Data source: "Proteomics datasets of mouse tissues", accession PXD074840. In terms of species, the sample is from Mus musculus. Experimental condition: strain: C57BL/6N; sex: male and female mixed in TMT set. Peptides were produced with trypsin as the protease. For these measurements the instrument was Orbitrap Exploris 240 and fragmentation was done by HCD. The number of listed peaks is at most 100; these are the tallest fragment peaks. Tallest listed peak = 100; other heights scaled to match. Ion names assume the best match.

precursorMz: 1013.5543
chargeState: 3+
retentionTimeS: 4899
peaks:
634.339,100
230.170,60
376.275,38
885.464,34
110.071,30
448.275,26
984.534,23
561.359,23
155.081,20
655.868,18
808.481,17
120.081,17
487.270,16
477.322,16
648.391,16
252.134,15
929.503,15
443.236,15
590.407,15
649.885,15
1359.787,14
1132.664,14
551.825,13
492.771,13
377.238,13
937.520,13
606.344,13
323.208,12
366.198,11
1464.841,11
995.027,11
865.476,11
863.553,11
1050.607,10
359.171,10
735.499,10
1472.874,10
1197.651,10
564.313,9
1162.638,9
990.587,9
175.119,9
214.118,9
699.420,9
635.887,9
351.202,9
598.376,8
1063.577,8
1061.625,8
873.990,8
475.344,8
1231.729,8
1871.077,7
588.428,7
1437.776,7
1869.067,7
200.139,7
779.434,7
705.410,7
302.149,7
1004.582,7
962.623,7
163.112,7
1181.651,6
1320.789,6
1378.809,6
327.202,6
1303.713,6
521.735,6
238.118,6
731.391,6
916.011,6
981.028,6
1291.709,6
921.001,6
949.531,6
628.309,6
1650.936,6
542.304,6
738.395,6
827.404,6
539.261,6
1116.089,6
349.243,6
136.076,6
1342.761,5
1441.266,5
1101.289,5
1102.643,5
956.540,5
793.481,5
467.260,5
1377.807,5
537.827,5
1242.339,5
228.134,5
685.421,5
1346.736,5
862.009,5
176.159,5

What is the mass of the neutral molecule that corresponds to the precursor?
The calculation (m/z − 1.00728) × 3 returns 3037.641 Da.

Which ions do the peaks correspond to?
376.275 is y1 +K[TMT6plex]; 477.322 is y2 +T; 590.407 is y3 +I; 808.481 is y5 +SM; 937.520 is y6 +E; 1050.607 is y7 +L; 1181.651 is y8 +M; 1102.643 is b6; 551.825 is b6 2+; 649.885 is b8 2+ +PV; 699.420 is b9 2+ +V; 779.434 is b10 2+ +C[Carbamidomethyl]; 865.476 is b12 2+ +AT; 929.503 is b13 2+ +Q; 995.027 is b14 2+ +M; 1116.089 is b16 2+ +LE; 921.001 is b13-NH3 2+; 230.170 is intact tag

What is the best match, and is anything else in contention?
[TMT6plex]-C[Carbamidomethyl]NLAGK[TMT6plex]PVVC[Carbamidomethyl]ATQMLESMITK[TMT6plex], probability 0.99

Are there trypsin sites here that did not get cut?
None.

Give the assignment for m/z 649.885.
m/z: 649.885 | Ion: b8 2+ | Description: the first 8 residues (CNLAGKPV), charge 2+